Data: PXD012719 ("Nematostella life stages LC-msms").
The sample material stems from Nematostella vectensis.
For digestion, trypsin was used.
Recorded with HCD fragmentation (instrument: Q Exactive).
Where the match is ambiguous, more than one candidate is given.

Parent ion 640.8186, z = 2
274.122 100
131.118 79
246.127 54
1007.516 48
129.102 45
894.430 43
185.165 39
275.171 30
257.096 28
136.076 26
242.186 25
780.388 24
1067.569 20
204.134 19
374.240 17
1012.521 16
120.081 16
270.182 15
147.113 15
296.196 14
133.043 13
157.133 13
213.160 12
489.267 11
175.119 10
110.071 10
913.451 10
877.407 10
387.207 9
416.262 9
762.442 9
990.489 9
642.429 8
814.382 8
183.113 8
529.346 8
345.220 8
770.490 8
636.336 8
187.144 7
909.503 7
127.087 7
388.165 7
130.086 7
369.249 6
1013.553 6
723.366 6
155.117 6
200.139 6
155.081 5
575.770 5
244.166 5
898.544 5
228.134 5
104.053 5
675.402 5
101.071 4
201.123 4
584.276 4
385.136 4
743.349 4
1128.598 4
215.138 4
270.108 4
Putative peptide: LC(cam)LNGSFDVAGK, probability 99%
Mods: carbamidomethylation on C2
Calculated mass: 1279.6231 Da
Backbone bonds with an ion: 11 of 11
Taxon: Nematostella vectensis
What each peak is: imm. F 120.08 | y1-H2O 129.10 | y1-NH3 130.09 | imm. C(cam) 133.04 | y1 147.11 | int. LN-CO 200.14 | y2 204.13 | int. LN 228.13 | a2 246.13 | b2 274.12 | y3 275.17 | y4 374.24 | b3 387.21 | int. C(cam)LN 388.17 | y5 489.27 | y11++ 584.28 | y6 636.34 | y7 723.37 | y8 780.39 | y9-NH3 877.41 | y9 894.43 | y10-NH3 990.49 | y10 1007.52
Further peaks fit a co-eluting peptide: VIGTFSGIASTVK, charge 2, m/z 640.37; its peaks: b2 213.16 | b3 270.18 | y7 675.40 | y9 909.50 | y11 1067.57